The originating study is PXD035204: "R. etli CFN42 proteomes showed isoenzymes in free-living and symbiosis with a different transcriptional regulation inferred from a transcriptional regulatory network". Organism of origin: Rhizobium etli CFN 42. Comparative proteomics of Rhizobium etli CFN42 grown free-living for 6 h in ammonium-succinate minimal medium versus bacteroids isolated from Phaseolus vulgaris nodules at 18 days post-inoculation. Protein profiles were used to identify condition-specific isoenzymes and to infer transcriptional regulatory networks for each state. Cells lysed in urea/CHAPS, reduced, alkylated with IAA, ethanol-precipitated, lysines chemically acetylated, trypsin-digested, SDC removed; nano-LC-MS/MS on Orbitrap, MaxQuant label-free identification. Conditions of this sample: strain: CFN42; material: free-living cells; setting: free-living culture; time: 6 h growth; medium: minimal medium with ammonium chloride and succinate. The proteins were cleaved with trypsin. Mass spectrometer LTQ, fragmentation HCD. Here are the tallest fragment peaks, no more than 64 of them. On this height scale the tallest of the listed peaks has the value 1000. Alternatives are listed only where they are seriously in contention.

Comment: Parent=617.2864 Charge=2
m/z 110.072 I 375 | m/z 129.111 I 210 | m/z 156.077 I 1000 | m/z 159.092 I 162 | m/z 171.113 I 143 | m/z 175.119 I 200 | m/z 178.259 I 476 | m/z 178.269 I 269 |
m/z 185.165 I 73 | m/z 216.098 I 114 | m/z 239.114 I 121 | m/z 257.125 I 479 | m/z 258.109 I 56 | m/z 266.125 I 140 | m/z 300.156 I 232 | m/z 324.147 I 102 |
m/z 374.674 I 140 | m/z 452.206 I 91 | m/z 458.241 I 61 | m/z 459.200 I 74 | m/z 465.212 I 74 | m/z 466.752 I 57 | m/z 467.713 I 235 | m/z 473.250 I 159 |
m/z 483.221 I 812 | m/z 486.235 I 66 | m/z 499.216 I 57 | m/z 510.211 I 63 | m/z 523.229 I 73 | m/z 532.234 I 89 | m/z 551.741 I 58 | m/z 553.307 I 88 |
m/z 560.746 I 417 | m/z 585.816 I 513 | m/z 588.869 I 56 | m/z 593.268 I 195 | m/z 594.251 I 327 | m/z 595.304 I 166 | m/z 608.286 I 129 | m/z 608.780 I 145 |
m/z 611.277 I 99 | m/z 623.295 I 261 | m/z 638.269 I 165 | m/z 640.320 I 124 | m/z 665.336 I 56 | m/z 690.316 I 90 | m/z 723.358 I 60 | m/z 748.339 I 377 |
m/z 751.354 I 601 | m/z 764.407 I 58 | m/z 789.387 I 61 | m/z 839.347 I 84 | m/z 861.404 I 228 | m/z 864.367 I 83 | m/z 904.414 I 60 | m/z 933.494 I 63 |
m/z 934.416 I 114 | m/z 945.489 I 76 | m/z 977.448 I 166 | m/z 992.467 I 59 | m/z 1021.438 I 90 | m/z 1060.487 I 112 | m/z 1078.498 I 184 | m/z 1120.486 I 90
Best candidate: IGEWHQPETH
ID confidence: very strong
Alternatives: n/a
Mods: none; Elemental formula: C55H76N16O17; Mass error: +0.7 ppm; Explained intensity: 69%; Backbone bonds with an ion: 8 of 9; Organism: Rhizobium etli; Measured neutral mass: 1232.558 Da; Cleavage: one end was not made by the enzyme
Peak annotations: 110.072 = imm. H | 156.077 = y1 | 159.092 = imm. W | 171.113 = b2 | 239.114 = y2-H2O | 257.125 = y2 | 266.125 = internal HQ | 300.156 = b3 | 324.147 = internal WH | 374.674 = y6++ | 452.206 = internal WHQ | 458.241 = a4 | 459.200 = y7-NH3++ | 465.212 = y4-H2O | 467.713 = y7++ | 483.221 = y4 | 486.235 = b4 | 510.211 = internal GEWH | 523.229 = y8-H2O++ | 532.234 = y8++ | 551.741 = y9-H2O++ | 560.746 = y9++ | 593.268 = y5-H2O | 594.251 = y5-NH3 | 595.304 = a5 | 608.286 = precursor-H2O++ | 608.780 = precursor-NH3++ | 611.277 = y5 | 623.295 = b5 | 723.358 = a6 | 748.339 = y6 | 751.354 = b6 | 934.416 = y7 | 977.448 = b8 | 1060.487 = b9-H2O | 1078.498 = b9 | 1120.486 = y9